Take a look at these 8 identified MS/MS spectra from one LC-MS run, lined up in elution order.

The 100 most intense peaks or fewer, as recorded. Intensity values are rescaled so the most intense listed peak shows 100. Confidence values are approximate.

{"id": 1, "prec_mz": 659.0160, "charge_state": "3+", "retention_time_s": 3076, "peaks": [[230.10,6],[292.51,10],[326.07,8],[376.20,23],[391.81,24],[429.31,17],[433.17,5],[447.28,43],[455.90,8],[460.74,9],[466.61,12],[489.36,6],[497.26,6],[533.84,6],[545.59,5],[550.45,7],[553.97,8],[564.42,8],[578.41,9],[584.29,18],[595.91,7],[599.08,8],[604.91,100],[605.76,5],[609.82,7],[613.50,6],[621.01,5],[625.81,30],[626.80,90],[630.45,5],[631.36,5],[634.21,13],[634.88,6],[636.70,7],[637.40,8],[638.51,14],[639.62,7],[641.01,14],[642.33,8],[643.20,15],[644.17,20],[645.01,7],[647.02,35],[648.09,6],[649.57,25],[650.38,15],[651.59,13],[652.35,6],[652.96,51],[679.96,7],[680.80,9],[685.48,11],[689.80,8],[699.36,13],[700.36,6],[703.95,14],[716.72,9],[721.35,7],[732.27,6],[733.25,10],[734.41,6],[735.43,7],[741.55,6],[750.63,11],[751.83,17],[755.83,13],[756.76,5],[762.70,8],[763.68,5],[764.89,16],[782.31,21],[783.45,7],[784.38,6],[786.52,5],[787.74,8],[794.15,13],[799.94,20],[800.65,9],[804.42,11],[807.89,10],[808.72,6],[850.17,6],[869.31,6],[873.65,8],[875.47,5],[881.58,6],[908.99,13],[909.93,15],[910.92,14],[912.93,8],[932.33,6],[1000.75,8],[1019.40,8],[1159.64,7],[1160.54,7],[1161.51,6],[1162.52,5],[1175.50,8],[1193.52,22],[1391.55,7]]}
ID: (+229.16)-FYYTAGSSSPTHAK(+229.16)
Confidence: high
Modified residues: a TMT 6/10/11-plex tag on the N-terminus and a TMT 6/10/11-plex tag on K14; Mass error: +0.5 ppm; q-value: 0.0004; Species: Homo sapiens; Precursor neutral mass: 1974.026 Da
Peak labels: 376.20 is y1+, 447.28 is y2+, 584.29 is y3+, 652.96 is prec-H2O+++, 685.48 is y4+, 755.83 is b12-H2O++, 764.89 is b12++, 782.31 is y5+, 783.45 is y5+ 13C, 799.94 is y13++, 800.65 is b13++, 804.42 is b4+, 875.47 is b5+, 932.33 is b6+, 1019.40 is b7+, 1175.50 is b9-H2O+, 1193.52 is b9+, 1391.55 is b11+

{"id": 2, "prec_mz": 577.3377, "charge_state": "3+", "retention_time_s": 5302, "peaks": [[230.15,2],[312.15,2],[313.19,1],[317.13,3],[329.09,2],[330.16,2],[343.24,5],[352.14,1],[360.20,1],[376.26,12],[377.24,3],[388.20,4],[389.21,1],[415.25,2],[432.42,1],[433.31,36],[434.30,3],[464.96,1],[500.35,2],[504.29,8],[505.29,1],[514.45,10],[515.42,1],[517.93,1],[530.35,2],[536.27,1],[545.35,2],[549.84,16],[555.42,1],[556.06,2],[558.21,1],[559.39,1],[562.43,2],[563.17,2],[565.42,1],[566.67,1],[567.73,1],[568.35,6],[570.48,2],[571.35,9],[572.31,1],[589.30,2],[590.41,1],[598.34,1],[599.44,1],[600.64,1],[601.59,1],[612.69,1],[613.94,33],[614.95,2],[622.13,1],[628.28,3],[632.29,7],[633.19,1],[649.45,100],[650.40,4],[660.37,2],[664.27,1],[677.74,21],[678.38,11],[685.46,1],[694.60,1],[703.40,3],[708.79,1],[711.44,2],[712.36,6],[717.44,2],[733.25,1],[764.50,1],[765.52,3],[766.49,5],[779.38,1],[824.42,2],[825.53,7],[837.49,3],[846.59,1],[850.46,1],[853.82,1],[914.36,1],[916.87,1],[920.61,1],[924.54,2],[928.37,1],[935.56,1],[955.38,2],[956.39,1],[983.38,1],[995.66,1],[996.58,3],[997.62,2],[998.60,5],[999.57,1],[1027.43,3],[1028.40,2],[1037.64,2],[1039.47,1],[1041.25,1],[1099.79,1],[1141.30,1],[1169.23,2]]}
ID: (+229.16)-LPGYGPGGVAGAAGK(+229.16)
Confidence: high
Modified residues: a TMT 6/10/11-plex tag on the N-terminus and a TMT 6/10/11-plex tag on K15; Mass error: -0.9 ppm; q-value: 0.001; Precursor neutral mass: 1728.991 Da
Peak labels: 343.24 is b1+, 376.26 is y1+, 377.24 is y1+ 13C, 433.31 is y2+, 434.30 is y2+ 13C, 504.29 is y3+, 505.29 is y3+ 13C, 514.45 is b9++, 549.84 is b10++, 571.35 is prec-H2O+++, 613.94 is b12++, 632.29 is y5+, 633.19 is y5+ 13C, 649.45 is b13++, 677.74 is b14++, 703.40 is y6+, 996.58 is y10-NH3+, 997.62 is y10-NH3+ 13C, 1027.43 is b9+, 1028.40 is b9+ 13C

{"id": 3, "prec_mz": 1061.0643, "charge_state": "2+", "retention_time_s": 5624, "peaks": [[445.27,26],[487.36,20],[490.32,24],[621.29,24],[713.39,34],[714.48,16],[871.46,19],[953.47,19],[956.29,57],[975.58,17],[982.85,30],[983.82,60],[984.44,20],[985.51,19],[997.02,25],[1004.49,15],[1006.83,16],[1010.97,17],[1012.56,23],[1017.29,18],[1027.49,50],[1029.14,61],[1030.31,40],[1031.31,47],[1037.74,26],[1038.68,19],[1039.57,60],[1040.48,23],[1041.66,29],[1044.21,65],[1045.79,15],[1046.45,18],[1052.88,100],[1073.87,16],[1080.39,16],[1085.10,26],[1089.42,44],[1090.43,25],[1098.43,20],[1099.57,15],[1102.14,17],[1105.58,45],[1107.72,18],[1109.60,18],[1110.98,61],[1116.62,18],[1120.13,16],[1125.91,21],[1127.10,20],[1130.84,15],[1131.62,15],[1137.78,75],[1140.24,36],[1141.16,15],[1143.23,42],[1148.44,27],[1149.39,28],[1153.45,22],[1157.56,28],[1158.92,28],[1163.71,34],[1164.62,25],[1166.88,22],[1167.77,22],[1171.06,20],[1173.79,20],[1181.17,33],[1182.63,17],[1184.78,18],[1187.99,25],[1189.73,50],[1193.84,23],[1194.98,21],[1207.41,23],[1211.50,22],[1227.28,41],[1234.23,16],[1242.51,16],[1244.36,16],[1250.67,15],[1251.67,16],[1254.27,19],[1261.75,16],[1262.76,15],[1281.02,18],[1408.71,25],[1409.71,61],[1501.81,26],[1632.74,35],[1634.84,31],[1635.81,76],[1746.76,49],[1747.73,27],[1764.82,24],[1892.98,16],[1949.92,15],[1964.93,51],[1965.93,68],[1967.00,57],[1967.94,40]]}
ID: (+229.16)-TRPEFYLNSYMNK(+229.16)
Confidence: fairly high
Modified residues: a TMT 6/10/11-plex tag on the N-terminus and a TMT 6/10/11-plex tag on K13; Mass error: +0.5 ppm; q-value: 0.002; Species: Homo sapiens; Precursor neutral mass: 2120.114 Da
Peak labels: 487.36 is b2+, 490.32 is y2+, 621.29 is y3+, 713.39 is b4+, 714.48 is b4+ 13C, 871.46 is y5+, 1052.88 is prec-NH3++, 1098.43 is y7+, 1099.57 is y7+ 13C, 1250.67 is b8+, 1261.75 is y8+, 1262.76 is y8+ 13C, 1408.71 is y9+, 1634.84 is y11+

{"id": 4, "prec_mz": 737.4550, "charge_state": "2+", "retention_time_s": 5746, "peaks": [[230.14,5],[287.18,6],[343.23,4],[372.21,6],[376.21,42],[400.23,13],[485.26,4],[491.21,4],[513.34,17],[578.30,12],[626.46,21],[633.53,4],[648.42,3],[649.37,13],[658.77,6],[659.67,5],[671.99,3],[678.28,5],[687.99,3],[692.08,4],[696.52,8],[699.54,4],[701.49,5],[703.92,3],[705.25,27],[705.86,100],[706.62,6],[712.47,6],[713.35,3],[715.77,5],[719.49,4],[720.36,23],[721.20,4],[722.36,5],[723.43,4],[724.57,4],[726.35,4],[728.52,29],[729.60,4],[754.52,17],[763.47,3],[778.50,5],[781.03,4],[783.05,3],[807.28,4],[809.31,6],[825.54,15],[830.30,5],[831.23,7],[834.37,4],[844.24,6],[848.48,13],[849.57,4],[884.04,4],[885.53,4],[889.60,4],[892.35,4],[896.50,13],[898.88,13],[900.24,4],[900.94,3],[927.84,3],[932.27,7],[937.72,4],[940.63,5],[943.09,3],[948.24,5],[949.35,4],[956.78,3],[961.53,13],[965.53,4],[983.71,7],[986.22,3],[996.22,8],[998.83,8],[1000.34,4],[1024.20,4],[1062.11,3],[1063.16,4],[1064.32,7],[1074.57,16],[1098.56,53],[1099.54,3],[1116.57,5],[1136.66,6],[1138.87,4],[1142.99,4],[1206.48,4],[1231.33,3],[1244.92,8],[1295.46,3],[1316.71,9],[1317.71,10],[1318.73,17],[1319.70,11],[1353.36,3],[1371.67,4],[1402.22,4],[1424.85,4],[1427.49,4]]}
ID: (+229.16)-GILLQAASDK(+229.16)
Confidence: high
Modified residues: a TMT 6/10/11-plex tag on the N-terminus and a TMT 6/10/11-plex tag on K10; Mass error: -0.9 ppm; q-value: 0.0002; Species: Homo sapiens; Precursor neutral mass: 1472.895 Da
Peak labels: 287.18 is b1+, 372.21 is a2+, 376.21 is y1+, 400.23 is b2+, 485.26 is a3+, 491.21 is y2+, 513.34 is b3+, 578.30 is y3+, 626.46 is b4+, 649.37 is y4+, 720.36 is y5+, 721.20 is y5+ 13C, 728.52 is prec-H2O++, 754.52 is b5+, 825.54 is b6+, 848.48 is y6+, 849.57 is y6+ 13C, 896.50 is b7+, 961.53 is y7+, 965.53 is b8-H2O+, 983.71 is b8+, 1074.57 is y8+, 1098.56 is b9+, 1099.54 is b9+ 13C

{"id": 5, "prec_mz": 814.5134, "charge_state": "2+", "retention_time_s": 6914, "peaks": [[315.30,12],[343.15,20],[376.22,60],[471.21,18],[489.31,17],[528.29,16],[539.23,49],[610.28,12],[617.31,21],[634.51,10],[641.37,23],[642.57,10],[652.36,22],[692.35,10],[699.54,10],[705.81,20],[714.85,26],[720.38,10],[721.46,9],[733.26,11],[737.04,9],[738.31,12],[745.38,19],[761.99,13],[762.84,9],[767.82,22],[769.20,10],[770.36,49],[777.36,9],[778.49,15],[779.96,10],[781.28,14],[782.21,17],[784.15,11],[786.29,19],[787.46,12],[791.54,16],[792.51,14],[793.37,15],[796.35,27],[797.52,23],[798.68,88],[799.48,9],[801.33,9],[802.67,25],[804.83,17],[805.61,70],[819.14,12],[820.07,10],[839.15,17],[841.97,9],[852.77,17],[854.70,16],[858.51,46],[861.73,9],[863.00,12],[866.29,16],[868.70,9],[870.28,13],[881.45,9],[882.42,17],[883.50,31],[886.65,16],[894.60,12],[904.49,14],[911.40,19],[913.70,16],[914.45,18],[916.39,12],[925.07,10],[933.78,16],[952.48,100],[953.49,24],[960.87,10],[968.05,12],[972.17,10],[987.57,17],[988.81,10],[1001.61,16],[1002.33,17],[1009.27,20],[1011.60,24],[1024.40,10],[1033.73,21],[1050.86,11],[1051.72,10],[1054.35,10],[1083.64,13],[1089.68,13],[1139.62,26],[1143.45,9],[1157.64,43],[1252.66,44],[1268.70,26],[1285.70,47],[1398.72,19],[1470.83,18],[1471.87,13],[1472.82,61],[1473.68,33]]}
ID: (+229.16)-IQGLELQQIK(+229.16)
Confidence: high
Modified residues: a TMT 6/10/11-plex tag on the N-terminus and a TMT 6/10/11-plex tag on K10; Mass error: +3.0 ppm; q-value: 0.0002; Species: Homo sapiens; Precursor neutral mass: 1627.012 Da
Peak labels: 315.30 is a1+, 343.15 is b1+, 376.22 is y1+, 471.21 is b2+, 489.31 is y2+, 528.29 is b3+, 617.31 is y3+, 641.37 is b4+, 745.38 is y4+, 770.36 is b5+, 805.61 is prec-H2O++, 858.51 is y5+, 883.50 is b6+, 987.57 is y6+, 1011.60 is b7+, 1083.64 is y7-NH3+, 1139.62 is b8+, 1157.64 is y8+, 1252.66 is b9+, 1268.70 is y9-NH3+, 1285.70 is y9+

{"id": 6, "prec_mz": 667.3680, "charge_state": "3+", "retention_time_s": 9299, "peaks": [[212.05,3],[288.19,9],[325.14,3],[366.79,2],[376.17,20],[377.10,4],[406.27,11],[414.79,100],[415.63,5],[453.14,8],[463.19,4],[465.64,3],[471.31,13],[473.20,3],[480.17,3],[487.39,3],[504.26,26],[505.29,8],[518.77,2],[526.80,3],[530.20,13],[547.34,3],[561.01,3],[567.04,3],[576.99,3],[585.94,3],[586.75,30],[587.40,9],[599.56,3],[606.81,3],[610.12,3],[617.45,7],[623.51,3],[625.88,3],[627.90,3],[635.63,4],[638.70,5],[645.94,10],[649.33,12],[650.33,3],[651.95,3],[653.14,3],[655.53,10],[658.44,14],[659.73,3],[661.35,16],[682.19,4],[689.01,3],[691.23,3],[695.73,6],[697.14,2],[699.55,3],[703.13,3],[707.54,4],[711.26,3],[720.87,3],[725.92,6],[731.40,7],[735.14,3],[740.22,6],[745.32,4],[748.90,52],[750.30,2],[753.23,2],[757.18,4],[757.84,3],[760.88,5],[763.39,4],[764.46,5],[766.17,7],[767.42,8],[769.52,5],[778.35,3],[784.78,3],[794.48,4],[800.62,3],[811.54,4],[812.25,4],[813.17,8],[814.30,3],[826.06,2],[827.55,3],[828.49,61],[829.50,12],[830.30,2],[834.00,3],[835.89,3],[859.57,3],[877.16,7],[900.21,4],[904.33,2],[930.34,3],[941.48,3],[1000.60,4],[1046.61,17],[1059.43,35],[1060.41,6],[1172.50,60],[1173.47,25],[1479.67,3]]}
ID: (+229.16)-GFFADYEIPNLQK(+229.16)
Confidence: high
Modified residues: a TMT 6/10/11-plex tag on the N-terminus and a TMT 6/10/11-plex tag on K13; Mass error: +0.1 ppm; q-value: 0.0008; Species: Homo sapiens; Precursor neutral mass: 1999.082 Da
Peak labels: 376.17 is y1+, 377.10 is y1+ 13C, 406.27 is a2+, 414.79 is y5++, 465.64 is b6++, 471.31 is y6++, 504.26 is y2+, 505.29 is y2+ 13C, 530.20 is b7++, 586.75 is b8++, 661.35 is prec-H2O+++, 731.40 is y4+, 748.90 is b11++, 767.42 is b5+, 828.49 is y5+, 829.50 is y5+ 13C, 930.34 is b6+, 941.48 is y6+, 1059.43 is b7+, 1060.41 is b7+ 13C, 1172.50 is b8+, 1173.47 is b8+ 13C

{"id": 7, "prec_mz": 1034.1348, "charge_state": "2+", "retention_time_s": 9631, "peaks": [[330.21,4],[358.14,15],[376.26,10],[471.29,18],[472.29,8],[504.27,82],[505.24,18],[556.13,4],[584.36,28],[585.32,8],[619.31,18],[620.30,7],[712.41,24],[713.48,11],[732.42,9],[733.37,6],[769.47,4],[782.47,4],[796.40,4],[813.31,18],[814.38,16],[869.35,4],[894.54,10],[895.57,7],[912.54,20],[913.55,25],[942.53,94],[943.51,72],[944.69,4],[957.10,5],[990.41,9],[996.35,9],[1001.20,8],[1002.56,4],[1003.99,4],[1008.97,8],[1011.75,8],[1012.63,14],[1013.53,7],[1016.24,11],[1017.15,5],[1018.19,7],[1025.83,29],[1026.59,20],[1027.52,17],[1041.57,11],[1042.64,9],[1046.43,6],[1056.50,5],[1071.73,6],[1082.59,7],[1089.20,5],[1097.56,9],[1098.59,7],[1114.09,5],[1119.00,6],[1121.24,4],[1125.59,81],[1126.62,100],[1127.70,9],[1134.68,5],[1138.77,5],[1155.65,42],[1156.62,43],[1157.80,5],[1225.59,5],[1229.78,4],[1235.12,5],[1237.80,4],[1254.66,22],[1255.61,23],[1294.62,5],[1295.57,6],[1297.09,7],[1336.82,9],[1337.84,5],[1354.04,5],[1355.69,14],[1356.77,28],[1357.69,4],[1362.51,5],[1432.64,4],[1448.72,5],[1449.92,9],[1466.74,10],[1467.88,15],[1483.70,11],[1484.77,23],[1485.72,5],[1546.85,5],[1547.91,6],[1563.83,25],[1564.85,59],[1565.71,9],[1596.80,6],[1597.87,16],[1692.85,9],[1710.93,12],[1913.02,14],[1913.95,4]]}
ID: (+229.16)-QLLQTVNVPIIDGAK(+229.16)
Confidence: high
Modified residues: a TMT 6/10/11-plex tag on the N-terminus and a TMT 6/10/11-plex tag on K15; Mass error: +2.2 ppm; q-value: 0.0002; Species: Homo sapiens; Precursor neutral mass: 2066.255 Da
Peak labels: 330.21 is a1+, 358.14 is b1+, 376.26 is y1+, 471.29 is b2+, 472.29 is b2+ 13C, 504.27 is y3+, 505.24 is y3+ 13C, 584.36 is b3+, 585.32 is b3+ 13C, 619.31 is y4+, 620.30 is y4+ 13C, 712.41 is b4+, 713.48 is b4+ 13C, 732.42 is y5+, 796.40 is b5-NH3+, 813.31 is b5+, 894.54 is b6-H2O+, 912.54 is b6+, 942.53 is y7+, 943.51 is y7+ 13C, 1026.59 is b7+, 1041.57 is y8+, 1042.64 is y8+ 13C, 1125.59 is b8+, 1155.65 is y9+, 1254.66 is y10+, 1355.69 is y11+, 1448.72 is b11+, 1466.74 is y12-NH3+, 1483.70 is y12+, 1546.85 is b12-NH3+, 1563.83 is b12+, 1596.80 is y13+

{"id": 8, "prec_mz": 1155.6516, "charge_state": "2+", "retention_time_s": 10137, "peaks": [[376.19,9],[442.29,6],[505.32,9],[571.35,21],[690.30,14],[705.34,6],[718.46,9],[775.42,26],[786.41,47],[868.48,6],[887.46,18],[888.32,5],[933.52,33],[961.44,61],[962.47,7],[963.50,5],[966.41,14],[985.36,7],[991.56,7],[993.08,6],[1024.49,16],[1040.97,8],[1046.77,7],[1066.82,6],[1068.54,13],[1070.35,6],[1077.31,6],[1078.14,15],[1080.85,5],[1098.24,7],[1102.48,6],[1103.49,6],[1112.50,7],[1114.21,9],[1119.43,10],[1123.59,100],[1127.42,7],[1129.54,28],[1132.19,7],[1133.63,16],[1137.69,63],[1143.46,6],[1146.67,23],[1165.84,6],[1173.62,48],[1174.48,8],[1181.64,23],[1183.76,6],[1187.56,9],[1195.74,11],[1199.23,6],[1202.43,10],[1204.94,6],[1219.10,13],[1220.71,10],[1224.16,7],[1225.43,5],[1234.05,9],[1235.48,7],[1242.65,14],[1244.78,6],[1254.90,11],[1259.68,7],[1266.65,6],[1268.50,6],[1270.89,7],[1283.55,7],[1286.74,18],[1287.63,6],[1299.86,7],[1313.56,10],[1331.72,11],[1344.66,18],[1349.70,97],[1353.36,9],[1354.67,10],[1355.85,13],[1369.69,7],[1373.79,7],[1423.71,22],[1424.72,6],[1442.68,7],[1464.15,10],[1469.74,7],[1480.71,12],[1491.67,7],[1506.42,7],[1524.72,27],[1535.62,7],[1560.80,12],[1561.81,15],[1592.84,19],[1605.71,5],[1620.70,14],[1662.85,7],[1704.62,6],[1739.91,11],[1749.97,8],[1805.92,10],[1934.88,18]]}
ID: (+229.16)-VLEFGWPDLHTPALEK(+229.16)
Confidence: high
Modified residues: a TMT 6/10/11-plex tag on the N-terminus and a TMT 6/10/11-plex tag on K16; Mass error: +2.6 ppm; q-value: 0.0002; Species: Homo sapiens; Precursor neutral mass: 2309.289 Da
Peak labels: 376.19 is y1+, 442.29 is b2+, 505.32 is y2+, 571.35 is b3+, 690.30 is a4+, 718.46 is b4+, 775.42 is b5+, 786.41 is y5+, 887.46 is y6+, 888.32 is y6+ 13C, 933.52 is a6+, 961.44 is b6+, 962.47 is b6+ 13C, 991.56 is y15++, 1024.49 is y7+, 1137.69 is y8+, 1146.67 is prec-H2O++, 1173.62 is b8+, 1174.48 is b8+ 13C, 1286.74 is b9+, 1287.63 is b9+ 13C, 1331.72 is y10-H2O+, 1349.70 is y10+, 1423.71 is b10+, 1424.72 is b10+ 13C, 1524.72 is b11+, 1592.84 is y12+, 1739.91 is y13+, 1805.92 is b14+, 1934.88 is b15+

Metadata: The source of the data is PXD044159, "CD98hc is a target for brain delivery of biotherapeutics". Sample species: Homo sapiens. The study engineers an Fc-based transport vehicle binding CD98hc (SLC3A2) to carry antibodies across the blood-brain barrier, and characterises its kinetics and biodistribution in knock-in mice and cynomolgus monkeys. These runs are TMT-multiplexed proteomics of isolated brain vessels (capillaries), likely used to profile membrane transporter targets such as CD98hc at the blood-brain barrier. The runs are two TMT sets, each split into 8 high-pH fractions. The proteins had been digested by trypsin. MS2 spectra: CID, acquired on Orbitrap Fusion. MS2 resolution: low (0.5 m/z tolerance).